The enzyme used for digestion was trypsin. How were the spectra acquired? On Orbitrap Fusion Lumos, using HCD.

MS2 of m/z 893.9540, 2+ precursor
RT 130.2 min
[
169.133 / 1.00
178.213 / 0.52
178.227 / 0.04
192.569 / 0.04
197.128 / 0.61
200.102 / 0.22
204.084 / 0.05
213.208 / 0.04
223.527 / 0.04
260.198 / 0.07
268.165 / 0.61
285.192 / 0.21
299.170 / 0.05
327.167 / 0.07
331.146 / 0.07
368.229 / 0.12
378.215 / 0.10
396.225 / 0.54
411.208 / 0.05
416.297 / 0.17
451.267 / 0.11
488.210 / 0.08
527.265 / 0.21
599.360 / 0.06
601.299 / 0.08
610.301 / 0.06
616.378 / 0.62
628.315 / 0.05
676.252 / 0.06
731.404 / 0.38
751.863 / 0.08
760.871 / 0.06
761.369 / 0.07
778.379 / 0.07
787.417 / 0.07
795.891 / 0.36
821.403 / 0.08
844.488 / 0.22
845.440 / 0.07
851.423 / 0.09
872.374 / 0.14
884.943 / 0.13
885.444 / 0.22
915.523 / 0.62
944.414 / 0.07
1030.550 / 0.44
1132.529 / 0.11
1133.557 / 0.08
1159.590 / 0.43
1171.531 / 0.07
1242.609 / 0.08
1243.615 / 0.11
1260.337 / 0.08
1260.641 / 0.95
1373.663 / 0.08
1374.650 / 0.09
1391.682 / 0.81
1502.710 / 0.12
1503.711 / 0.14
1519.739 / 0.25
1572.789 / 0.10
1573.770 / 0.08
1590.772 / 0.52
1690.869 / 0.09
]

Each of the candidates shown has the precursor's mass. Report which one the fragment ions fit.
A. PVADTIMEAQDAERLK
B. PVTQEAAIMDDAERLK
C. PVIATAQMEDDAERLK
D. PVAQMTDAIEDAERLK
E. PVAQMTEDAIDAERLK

Answer: E
b and y ions matched in the spectrum: 11 for A, 9 for B, 9 for C, 17 for D and 20 for E.

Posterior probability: 0.99
Marked peaks: a2 at 169.133 | b2 at 197.128 | int AQ at 200.102 | y2 at 260.198 | b3 at 268.165 | int VAQ at 299.170 | int AQM at 331.146 | a4 at 368.229 | b4-H2O at 378.215 | b4 at 396.225 | y3 at 416.297 | b5 at 527.265 | b6-H2O at 610.301 | y5 at 616.378 | b6 at 628.315 | y6 at 731.404 | y13-NH3 2+ at 751.863 | y14 2+ at 795.891 | y7 at 844.488 | b8 at 872.374 | prec-H2O 2+ at 884.943 | prec-NH3 2+ at 885.444 | y8 at 915.523 | y9 at 1030.550 | y10 at 1159.590 | b11 at 1171.531 | y11-NH3 at 1243.615 | y11 at 1260.641 | y12-H2O at 1373.663 | y12-NH3 at 1374.650 | y12 at 1391.682 | y13-NH3 at 1502.710 | y13-NH3 isotope at 1503.711 | y13 at 1519.739 | y14 at 1590.772